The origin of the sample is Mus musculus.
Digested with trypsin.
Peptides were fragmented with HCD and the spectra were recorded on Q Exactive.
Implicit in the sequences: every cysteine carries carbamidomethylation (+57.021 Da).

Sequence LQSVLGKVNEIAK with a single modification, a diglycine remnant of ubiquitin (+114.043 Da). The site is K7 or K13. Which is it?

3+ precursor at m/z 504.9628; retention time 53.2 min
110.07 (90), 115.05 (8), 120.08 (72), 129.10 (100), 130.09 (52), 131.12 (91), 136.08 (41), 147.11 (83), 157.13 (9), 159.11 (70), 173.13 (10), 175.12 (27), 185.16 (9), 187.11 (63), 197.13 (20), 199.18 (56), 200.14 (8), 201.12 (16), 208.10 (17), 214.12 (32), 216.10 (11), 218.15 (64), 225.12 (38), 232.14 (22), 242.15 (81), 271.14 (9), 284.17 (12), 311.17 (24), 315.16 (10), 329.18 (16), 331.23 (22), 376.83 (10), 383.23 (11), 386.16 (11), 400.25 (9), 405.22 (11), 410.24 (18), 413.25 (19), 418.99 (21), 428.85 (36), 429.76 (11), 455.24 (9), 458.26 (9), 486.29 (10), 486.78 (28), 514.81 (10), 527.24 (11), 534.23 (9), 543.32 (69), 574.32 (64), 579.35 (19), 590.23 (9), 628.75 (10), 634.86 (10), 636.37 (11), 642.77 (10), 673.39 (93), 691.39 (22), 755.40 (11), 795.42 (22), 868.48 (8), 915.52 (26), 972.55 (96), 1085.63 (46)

The modification is on K7: LQSVLGK[+114.0429]VNEIAK. Putting the modification on K7 matches y1 at 147.11, y2 at 218.15 and y6 at 673.39; putting it on K13 does not.

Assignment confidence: 99%
Peak identities:
y1-H2O: 129.10
y1-NH3: 130.09
y1: 147.11
int SV-CO: 159.11
int SV: 187.11
y2-H2O: 200.14
y2-NH3: 201.12
int VN: 214.12
int QS: 216.10
y2: 218.15
b2-NH3: 225.12
b2: 242.15
b3-H2O: 311.17
int QSV: 315.16
b3: 329.18
y3: 331.23
b4-H2O: 410.24
int LGK[+114.0429]: 413.25
y7++: 458.26
y8++: 486.78
y9++: 543.32
y5: 574.32
y11++: 636.37
y6: 673.39
y12-H2O++: 691.39
y7: 915.52
y8: 972.55
y9: 1085.63